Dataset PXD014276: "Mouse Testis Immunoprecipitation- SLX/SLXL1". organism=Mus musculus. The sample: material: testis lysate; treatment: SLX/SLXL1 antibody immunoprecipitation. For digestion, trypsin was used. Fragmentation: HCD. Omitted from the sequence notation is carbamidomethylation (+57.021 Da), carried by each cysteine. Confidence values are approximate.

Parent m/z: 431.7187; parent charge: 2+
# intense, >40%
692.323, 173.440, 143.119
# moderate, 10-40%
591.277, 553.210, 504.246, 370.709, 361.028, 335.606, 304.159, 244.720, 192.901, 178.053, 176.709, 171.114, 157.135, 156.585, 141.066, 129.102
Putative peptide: AVTSAEER
Reliability: 99%
Molecular formula: C34H59N11O15 | Calculated monoisotopic mass: 861.4192 Da | Precursor error: +4.2 ppm | Cleavages seen: 4 of 7 | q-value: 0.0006 | From protein: A-kinase anchor protein 12 (Akap12, Q9WTQ5) | Location: 882-889
Marked peaks:
143.12  a2
171.11  b2
304.16  y2
504.25  y4
591.28  y5
692.32  y6